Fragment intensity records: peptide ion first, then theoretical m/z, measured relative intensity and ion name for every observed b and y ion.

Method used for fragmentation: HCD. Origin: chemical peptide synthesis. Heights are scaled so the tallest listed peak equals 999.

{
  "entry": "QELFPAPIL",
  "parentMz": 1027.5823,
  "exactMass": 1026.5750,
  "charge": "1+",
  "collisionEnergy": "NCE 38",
  "peak_list": [[245.186,220,"y(2)"],[258.108,894,"b(2)"],[342.239,999,"y(3)"],[371.193,753,"b(3)"],[413.276,132,"y(4)"],[510.329,116,"y(5)"],[518.261,57,"b(4)"]]
}

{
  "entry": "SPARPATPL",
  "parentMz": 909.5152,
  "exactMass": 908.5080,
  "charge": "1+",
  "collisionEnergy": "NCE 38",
  "peak_list": [[185.092,261,"b(2)"],[229.155,542,"y(2)"],[256.129,196,"b(3)"],[330.202,228,"y(3)"],[412.230,999,"b(4)"]]
}

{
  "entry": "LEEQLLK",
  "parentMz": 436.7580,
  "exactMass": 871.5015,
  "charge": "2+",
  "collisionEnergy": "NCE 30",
  "peak_list": [[147.113,230,"y(1)"],[243.134,410,"b(2)"],[260.197,201,"y(2)"],[373.281,131,"y(3)"],[380.216,20,"y(6)++"],[500.235,136,"b(4)"],[501.340,131,"y(4)"],[613.319,55,"b(5)"],[630.382,999,"y(5)"],[759.425,978,"y(6)"]]
}

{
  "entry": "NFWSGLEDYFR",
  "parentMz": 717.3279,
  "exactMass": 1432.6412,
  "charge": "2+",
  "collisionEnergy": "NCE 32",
  "peak_list": [[175.119,78,"y(1)"],[262.119,261,"b(2)"],[322.187,35,"y(2)"],[448.198,236,"b(3)"],[485.251,214,"y(3)"],[535.230,31,"b(4)"],[586.772,18,"y(9)++"],[600.278,135,"y(4)"],[729.320,165,"y(5)"],[842.404,85,"y(6)"],[899.426,470,"y(7)"],[986.458,999,"y(8)"],[1172.537,755,"y(9)"],[1319.605,11,"y(10)"]]
}

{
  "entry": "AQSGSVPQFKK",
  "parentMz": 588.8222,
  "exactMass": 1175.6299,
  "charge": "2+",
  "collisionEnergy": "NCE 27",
  "peak_list": [[147.113,49,"y(1)"],[200.103,507,"b(2)"],[275.208,53,"y(2)"],[287.135,95,"b(3)"],[344.156,6,"b(4)"],[422.276,45,"y(3)"],[431.188,9,"b(5)"],[445.758,5,"y(8)++"],[489.274,190,"y(9)++"],[530.257,35,"b(6)"],[550.335,7,"y(4)"],[553.304,85,"y(10)++"],[647.388,512,"y(5)"],[746.456,73,"y(6)"],[755.368,11,"b(8)"],[833.488,72,"y(7)"],[890.509,258,"y(8)"],[902.437,7,"b(9)"],[977.541,999,"y(9)"],[1030.532,8,"b(10)"]]
}

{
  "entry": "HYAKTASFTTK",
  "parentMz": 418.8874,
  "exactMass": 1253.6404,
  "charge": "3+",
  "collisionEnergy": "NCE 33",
  "peak_list": [[147.113,579,"y(1)"],[248.160,445,"y(2)"],[292.158,221,"y(5)++"],[301.130,999,"b(2)"],[301.158,190,"b(5)++"],[336.677,109,"b(6)++"],[349.208,406,"y(3)"],[372.167,323,"b(3)"],[380.193,103,"b(7)++"],[442.248,192,"y(8)++"],[496.277,303,"y(4)"],[500.262,274,"b(4)"],[559.298,130,"y(10)++"],[583.309,946,"y(5)"],[654.346,771,"y(6)"],[755.393,337,"y(7)"]]
}

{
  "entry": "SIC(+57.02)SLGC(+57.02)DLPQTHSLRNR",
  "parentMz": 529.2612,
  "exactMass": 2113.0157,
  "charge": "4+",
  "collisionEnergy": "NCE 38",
  "peak_list": [[175.119,201,"y(1)"],[201.123,185,"b(2)"],[289.162,34,"y(2)"],[361.154,86,"b(3)"],[370.204,120,"y(9)+++"],[391.723,25,"y(6)++"],[442.246,249,"y(7)++"],[506.276,127,"y(8)++"],[554.802,999,"y(9)++"],[611.344,432,"y(10)++"],[618.292,26,"b(6)"],[668.858,174,"y(11)++"],[748.873,110,"y(12)++"],[777.384,441,"y(13)++"],[782.438,63,"y(6)"],[833.926,136,"y(14)++"],[877.442,46,"y(15)++"],[883.486,80,"y(7)"],[970.459,25,"b(17)++"],[1108.597,24,"y(9)"]]
}

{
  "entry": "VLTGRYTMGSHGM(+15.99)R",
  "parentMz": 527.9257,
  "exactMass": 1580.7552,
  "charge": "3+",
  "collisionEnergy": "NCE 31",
  "peak_list": [[175.119,24,"y(1)"],[213.160,148,"b(2)"],[258.621,59,"y(4)++"],[302.137,21,"y(5)++"],[314.207,9,"b(3)"],[322.154,6,"y(2)"],[330.648,25,"y(6)++"],[379.176,65,"y(3)"],[396.168,13,"y(7)++"],[396.224,5,"b(7)++"],[490.255,5,"b(9)++"],[516.235,55,"y(4)"],[602.301,14,"b(11)++"],[606.274,4,"y(10)++"],[630.811,4,"b(12)++"],[634.785,89,"y(11)++"],[660.288,58,"y(6)"],[685.309,999,"y(12)++"],[690.393,6,"b(6)"],[704.329,11,"b(13)++"],[741.851,361,"y(13)++"],[791.329,13,"y(7)"],[922.482,16,"b(8)"],[979.503,25,"b(9)"],[1066.535,33,"b(10)"]]
}

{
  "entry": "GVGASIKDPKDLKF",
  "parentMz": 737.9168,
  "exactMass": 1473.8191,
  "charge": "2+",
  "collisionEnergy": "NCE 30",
  "peak_list": [[157.097,188,"b(2)"],[294.181,361,"y(2)"],[407.265,190,"y(3)"],[591.330,181,"b(12)++"],[655.377,999,"b(13)++"],[728.394,643,"b(8)"],[747.440,542,"y(6)"],[990.562,252,"y(8)"],[1068.568,342,"b(11)"],[1181.652,254,"b(12)"]]
}